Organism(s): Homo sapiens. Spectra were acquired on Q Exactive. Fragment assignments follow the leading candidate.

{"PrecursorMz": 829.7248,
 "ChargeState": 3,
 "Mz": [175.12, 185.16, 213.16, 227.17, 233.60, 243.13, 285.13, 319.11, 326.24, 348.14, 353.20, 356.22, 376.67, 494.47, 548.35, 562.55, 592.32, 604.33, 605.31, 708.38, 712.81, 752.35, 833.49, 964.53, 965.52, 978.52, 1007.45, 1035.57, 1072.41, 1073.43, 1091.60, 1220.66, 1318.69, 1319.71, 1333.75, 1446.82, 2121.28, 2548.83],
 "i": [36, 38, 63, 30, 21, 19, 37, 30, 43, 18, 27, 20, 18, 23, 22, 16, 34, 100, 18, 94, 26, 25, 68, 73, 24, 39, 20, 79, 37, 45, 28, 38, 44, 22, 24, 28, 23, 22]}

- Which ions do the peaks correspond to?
  175.12 (y1 +R); 548.35 (y4 +LLF); 833.49 (y7 +GEV); 964.53 (y8 +M); 1035.57 (y9 +A); 1318.69 (y11 +PW); 708.38 (y12^2 +P); 285.13 (b2 +HF); 592.32 (b5 +PPL); 752.35 (b6 +C[+57.0215]); 1072.41 (b8 +C[+57.0215]C[+57.0215]); 185.16 (internal VL-CO); 213.16 (internal VL); 227.17 (internal LL); 326.24 (internal VLL); 965.52 (y8 iso1); 1073.43 (b8 iso1); 1319.71 (y11 iso1)

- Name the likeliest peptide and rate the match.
  HFPPLC[+57.0215]C[+57.0215]C[+57.0215]PPWAMGEVLLFR [very strong]

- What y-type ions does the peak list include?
  y1, y4, y7, y8, y9, y11 and y12.

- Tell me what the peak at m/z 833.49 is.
  It is y7 at m/z 833.49: the last 7 residues (GEVLLFR), charge 1+.

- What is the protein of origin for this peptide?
  Transmembrane protein 184C (TMEM184C, Q9NVA4), residues 152 to 171.

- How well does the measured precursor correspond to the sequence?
  The deviation from the calculated m/z of 829.7246 is +0.2 ppm.